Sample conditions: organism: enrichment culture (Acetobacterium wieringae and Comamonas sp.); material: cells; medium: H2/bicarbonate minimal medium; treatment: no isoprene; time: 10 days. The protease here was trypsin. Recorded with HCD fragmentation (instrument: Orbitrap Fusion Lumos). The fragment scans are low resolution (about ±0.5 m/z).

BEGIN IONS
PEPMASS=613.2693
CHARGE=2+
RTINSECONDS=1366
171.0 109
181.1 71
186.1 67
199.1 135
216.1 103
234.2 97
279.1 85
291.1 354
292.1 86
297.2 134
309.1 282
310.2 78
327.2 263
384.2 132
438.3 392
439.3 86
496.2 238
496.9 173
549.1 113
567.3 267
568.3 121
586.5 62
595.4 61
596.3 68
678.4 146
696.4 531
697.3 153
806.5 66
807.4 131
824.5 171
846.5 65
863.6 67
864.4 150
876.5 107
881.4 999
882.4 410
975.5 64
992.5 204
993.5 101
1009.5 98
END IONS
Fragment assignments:
ion	m/z
y2	234.2
y3	291.1
y4	438.3
y5	567.3
y6	696.4
y7	824.5
y8	881.4
y9	1009.5
b9	992.5
y2-18	216.1
y6-18	678.4
y7-18	806.5
y7-17	807.4
y8-18	863.6
y8-17	864.4
y9-18^2	496.2
b2-18	199.1
b3-18	327.2
b4-18	384.2
b9-17	975.5
y4 13C	439.3
y5 13C	568.3
y6 13C	697.3
y8 13C	882.4
b9 13C	993.5
Leading candidate: ESQGQEEFGSK, 99%
Chemical formula: C50H76N14O22
Error: -1.5 ppm
Share of listed intensity explained: 78%
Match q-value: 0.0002